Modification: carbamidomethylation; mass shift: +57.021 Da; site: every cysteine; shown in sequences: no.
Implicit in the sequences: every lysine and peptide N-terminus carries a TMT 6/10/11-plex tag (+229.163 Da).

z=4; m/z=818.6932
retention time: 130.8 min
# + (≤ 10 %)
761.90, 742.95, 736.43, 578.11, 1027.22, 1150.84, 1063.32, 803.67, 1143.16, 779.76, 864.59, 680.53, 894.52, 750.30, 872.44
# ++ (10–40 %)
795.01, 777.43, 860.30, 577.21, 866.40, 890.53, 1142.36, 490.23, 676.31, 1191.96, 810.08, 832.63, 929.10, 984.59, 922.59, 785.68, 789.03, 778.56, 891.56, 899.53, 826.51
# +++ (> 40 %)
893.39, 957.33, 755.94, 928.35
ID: VVTPLSPPTNLHLEANPDTGVLTVSWER (confidence 0.90)
Modified residues: only the fixed ones
Chemical formula: C144[13C]4H236N37[15N]O45
Theoretical neutral mass: 3270.7451 Da
Matched intensity: 39%
Backbone bonds with an ion: 10 of 27
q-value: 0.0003
Source protein: Fibronectin (FN1, P02751)
Protein positions: 1170-1197
Neutral mass: 3270.744 Da
Residues whose order the peaks leave open: V1-S6, P7-E14, A15-N16, P17-D18, T19-G20, W26-R28
Fragment assignments:
- b16++, 957.33
- y6, 777.43
- y4, 577.21
- y7, 890.53
- b20++, 1142.36
- y3, 490.23
- y5, 676.31
- b21++, 1191.96
- y6 iso1, 778.56
- y7 iso1, 891.56
- b6, 826.51
- y4 iso1, 578.11
- b18++, 1063.32
- b14++, 864.59
- y12++, 680.53
- y7-H2O, 872.44

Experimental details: Taxonomy: Homo sapiens. Sample details: fraction: 17. Digest: trypsin. Tandem mass spectra were obtained on Orbitrap Fusion Lumos by means of CID fragmentation. MS2 resolution: low (0.5 m/z tolerance).